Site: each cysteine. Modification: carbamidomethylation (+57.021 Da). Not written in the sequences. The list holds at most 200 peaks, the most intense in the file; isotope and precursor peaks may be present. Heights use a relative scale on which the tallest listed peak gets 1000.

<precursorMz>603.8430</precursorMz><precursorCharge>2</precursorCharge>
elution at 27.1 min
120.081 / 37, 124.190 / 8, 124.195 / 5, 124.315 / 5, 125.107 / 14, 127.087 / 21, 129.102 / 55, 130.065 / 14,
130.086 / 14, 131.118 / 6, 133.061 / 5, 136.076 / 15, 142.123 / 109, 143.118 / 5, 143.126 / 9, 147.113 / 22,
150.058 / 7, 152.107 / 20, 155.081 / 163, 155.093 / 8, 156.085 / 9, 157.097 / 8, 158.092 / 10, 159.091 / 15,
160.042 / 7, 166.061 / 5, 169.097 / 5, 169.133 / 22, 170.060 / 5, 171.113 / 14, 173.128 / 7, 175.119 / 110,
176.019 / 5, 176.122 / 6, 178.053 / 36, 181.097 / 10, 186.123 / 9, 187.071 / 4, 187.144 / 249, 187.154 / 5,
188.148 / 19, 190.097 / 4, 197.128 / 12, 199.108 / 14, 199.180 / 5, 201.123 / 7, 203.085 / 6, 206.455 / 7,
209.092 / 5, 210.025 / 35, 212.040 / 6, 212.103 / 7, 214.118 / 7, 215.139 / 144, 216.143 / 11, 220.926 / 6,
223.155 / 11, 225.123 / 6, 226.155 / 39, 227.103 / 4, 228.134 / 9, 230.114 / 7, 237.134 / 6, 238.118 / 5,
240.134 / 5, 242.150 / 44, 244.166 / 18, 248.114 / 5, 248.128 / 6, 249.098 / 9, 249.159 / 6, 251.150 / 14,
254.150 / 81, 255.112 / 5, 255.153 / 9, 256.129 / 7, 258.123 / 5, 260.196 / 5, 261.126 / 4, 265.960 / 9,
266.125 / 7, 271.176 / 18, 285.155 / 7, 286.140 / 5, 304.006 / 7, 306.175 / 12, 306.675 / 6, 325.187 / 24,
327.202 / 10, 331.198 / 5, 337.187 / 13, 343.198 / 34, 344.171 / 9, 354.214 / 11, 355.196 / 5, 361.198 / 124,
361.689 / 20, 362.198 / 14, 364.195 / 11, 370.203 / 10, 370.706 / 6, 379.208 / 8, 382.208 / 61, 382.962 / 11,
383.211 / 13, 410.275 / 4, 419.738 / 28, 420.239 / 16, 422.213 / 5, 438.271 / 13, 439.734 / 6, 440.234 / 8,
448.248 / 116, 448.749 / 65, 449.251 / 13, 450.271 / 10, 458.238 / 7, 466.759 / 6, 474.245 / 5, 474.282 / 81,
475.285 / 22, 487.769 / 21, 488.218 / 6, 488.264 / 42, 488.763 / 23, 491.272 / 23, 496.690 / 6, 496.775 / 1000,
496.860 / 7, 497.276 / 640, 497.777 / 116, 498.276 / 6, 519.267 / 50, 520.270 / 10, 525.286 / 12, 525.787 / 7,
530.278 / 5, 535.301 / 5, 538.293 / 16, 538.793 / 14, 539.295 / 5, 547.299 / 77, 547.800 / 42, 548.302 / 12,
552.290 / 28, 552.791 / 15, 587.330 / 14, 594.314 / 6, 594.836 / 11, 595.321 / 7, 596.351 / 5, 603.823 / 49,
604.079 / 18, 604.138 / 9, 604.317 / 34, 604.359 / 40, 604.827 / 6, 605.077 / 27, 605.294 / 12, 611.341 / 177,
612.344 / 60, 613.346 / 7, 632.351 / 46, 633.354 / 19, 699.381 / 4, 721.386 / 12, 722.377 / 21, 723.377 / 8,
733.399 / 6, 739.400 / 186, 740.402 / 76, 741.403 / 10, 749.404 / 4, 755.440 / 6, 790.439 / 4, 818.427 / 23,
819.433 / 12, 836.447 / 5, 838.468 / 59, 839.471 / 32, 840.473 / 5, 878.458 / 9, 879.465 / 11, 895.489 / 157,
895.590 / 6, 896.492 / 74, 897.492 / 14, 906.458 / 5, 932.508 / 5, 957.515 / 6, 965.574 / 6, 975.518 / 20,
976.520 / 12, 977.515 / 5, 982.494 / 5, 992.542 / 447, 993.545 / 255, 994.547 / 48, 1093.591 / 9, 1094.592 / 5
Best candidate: ITPGVQHLWR (0.99)
Chemical formula: C56H87N17O13
Calculated mass: 1205.6669 Da
Precursor mass error: +3.7 ppm
Taxon: Homo sapiens
Residues whose order the peaks leave open: none
Peak annotations:
internal-PG-CO	127.087
internal-GV-CO	129.102
internal-PG	155.081
internal-PG isotope	156.085
internal-GV	157.097
y1-NH3	158.092
W immonium	159.091
internal-TP-CO	171.113
y1	175.119
y1 isotope	176.122
internal-TP-H2O	181.097
a2	187.144
a2 isotope	188.148
b2-H2O	197.128
internal-TP	199.108
b2	215.139
b2 isotope	216.143
internal-HL-CO	223.155
internal-VQ	228.134
internal-TPG-H2O	238.118
internal-HL	251.150
internal-PGV	254.150
internal-PGV isotope	255.153
internal-TPG	256.129
internal-QH	266.125
internal-GVQ	285.155
y2-NH3	344.171
internal-TPGV	355.196
y2	361.198
y5-NH3++	361.689
y2 isotope	362.198
y5++	370.203
y5++ isotope	370.706
internal-QHL	379.208
internal-PGVQ	382.208
internal-PGVQ isotope	383.211
y6++	419.738
y6++ isotope	420.239
internal-GVQH	422.213
y7-NH3++	439.734
y7++	448.248
y7++ isotope	448.749
y7++ 2nd isotope	449.251
b5-H2O	450.271
y3	474.282
y3 isotope	475.285
y8-NH3++	488.264
y8-NH3++ isotope	488.763
y8++	496.775
y8++ isotope	497.276
y8++ 2nd isotope	497.777
y8++ 3rd isotope	498.276
internal-PGVQH	519.267
internal-PGVQH isotope	520.270
y9-H2O++	538.293
y9-H2O++ isotope	538.793
y9-H2O++ 2nd isotope	539.295
y9++	547.299
y9++ isotope	547.800
y9++ 2nd isotope	548.302
y4-NH3	594.314
p-H2O++	594.836
y4	611.341
y4 isotope	612.344
y4 2nd isotope	613.346
internal-PGVQHL	632.351
internal-PGVQHL isotope	633.354
y5-NH3	722.377
y5-NH3 isotope	723.377
b7	733.399
y5	739.400
y5 isotope	740.402
y5 2nd isotope	741.403
y6	838.468
y6 isotope	839.471
y6 2nd isotope	840.473
y7-NH3	878.458
y7	895.489
y7 isotope	896.492
y7 2nd isotope	897.492
y8-NH3	975.518
y8-NH3 isotope	976.520
y8-NH3 2nd isotope	977.515
y8	992.542
y8 isotope	993.545
y8 2nd isotope	994.547
y9	1093.591
y9 isotope	1094.592

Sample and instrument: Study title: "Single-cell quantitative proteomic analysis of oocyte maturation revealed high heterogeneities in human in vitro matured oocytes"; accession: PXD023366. Species: Homo sapiens. Protein cleavage by trypsin. Instrument: Q Exactive HF; fragmentation: HCD.